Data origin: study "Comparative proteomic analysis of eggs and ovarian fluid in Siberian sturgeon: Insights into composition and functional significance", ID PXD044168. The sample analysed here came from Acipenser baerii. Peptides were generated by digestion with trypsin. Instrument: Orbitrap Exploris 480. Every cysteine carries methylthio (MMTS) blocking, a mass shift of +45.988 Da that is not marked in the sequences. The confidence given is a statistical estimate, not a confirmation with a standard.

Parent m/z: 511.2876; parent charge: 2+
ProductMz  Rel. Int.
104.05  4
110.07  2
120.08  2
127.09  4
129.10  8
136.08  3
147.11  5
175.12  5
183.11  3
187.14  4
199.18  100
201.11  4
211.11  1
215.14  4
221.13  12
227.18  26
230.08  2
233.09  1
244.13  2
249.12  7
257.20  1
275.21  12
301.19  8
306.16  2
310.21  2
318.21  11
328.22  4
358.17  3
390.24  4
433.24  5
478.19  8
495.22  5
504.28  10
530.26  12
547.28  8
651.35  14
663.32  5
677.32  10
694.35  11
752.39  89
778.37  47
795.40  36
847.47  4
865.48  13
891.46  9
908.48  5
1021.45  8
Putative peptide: IITFNDK(carb)K (0.85); else none of these (0.15)
Formula: C46H76N12O14; Calculated mass: 1020.5604 Da; Mass error: +0.2 ppm; Bonds covered: 7 of 7; Neutral mass: 1020.561 Da
Ion assignments:
199.18	a2
778.37	y6-NH3
795.40	y6
227.18	b2
530.26	y4-NH3
221.13	internal-TF-CO
318.21	y2
694.35	y5
677.32	y5-NH3
891.46	y7-NH3
478.19	internal-TFND
547.28	y4
129.10	y1-H2O
301.19	y2-NH3
249.12	internal-TF
147.11	y1
908.48	y7
433.24	y3
215.14	internal-IT
187.14	internal-IT-CO
328.22	b3
230.08	internal-ND
120.08	imm(F)
310.21	b3-H2O